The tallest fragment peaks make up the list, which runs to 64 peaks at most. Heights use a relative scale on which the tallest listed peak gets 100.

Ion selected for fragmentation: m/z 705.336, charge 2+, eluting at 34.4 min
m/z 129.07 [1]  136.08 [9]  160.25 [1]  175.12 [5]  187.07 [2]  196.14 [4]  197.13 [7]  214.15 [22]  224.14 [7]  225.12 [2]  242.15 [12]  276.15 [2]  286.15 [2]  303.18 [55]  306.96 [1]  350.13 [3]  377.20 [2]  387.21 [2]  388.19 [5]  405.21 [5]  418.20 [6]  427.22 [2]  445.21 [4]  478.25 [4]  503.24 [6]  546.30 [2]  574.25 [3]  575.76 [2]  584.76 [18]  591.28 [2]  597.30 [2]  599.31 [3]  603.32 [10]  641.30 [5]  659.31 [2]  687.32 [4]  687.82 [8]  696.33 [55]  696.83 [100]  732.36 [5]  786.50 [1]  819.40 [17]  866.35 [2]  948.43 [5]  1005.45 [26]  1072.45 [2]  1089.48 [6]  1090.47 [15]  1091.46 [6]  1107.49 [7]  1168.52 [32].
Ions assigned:
136.08 → imm. Y
175.12 → y_1
187.07 → internal-GE
214.15 → a_2
224.14 → b_2-H2O
225.12 → b_2-NH3
242.15 → b_2
286.15 → y_2-NH3
303.18 → y_2
350.13 → internal-YGE
387.21 → b_3-H2O
388.19 → b_3-NH3
405.21 → b_3
418.20 → y_3
445.21 → b_4-NH3
503.24 → y_9 2+
546.30 → y_4
574.25 → b_5-NH3
575.76 → y_10-H2O 2+
584.76 → y_10 2+
591.28 → b_5
603.32 → y_5
641.30 → y_11 2+
696.33 → p-H2O 2+
696.83 → p-NH3 2+
732.36 → y_6
819.40 → y_7
948.43 → y_8
1005.45 → y_9
1089.48 → b_10-H2O
1090.47 → b_10-NH3
1107.49 → b_10
1168.52 → y_10
Top candidate: QLYGESEGKDQR
Posterior probability: 0.99
Calculated mass: 1408.6583 Da; Bond coverage: 11 of 11

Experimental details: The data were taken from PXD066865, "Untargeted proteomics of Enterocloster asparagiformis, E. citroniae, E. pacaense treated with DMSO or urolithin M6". Sample details: material: cell lysate; treatment: vehicle (DMSO); time: 4 h. The peptides result from digestion with trypsin. The data come from Orbitrap Fusion.